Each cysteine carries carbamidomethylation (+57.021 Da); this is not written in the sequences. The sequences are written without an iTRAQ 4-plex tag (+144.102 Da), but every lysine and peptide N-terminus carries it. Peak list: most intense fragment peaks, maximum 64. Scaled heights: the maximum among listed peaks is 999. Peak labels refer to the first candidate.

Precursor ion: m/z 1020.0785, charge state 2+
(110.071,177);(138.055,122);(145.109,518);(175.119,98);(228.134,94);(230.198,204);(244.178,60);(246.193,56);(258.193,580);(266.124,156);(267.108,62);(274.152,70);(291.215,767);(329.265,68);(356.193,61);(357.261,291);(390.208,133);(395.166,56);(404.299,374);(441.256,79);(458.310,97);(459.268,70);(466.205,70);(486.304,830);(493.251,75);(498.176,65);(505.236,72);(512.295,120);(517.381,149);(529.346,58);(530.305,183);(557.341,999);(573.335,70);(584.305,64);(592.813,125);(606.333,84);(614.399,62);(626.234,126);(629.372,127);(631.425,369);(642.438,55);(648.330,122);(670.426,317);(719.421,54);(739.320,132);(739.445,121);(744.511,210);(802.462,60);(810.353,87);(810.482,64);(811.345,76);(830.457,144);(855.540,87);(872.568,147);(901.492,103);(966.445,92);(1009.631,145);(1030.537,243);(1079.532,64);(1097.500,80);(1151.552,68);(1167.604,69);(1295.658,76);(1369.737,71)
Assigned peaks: 291.215 = y1 | 404.299 = y2 | 517.381 = y3 | 631.425 = y4 | 744.511 = y5 | 872.568 = y6 | 1009.631 = y7 | 1369.737 = y10 | 258.193 = b1 | 357.261 = b2 | 486.304 = b3 | 557.341 = b4 | 670.426 = b5 | 830.457 = b6 | 901.492 = b7 | 1030.537 = b8 | 1167.604 = b9 | 584.305 = b9++ | 1295.658 = b10 | 648.330 = b10++ | 614.399 = y4-NH3 | 855.540 = y6-NH3 | 230.198 = a1 | 329.265 = a2 | 458.310 = a3 | 529.346 = a4 | 802.462 = a6 | 228.134 = int IN | 266.124 = int HQ | 267.108 = int EH | 356.193 = int QIN | 395.166 = int EHQ | 466.205 = int AEHQ | 493.251 = int HQIN | 498.176 = int CAEH | 110.071 = imm. H | 145.109 = tag ion
Rank 1: LVEALCAEHQINLIK [99%]
Precursor mass error: -3.1 ppm
Share of listed intensity explained: 76%
Cleavages seen: 14 of 14
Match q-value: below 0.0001
Species: Mus musculus
Neutral mass: 2038.142 Da

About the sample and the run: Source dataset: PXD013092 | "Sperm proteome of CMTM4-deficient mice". Derived from Mus musculus. Experimental condition: material: sperm; itraq mix: Cmtm4 knockout and wild type. The proteins had been digested by trypsin. Measurements were performed with Q Exactive as the instrument.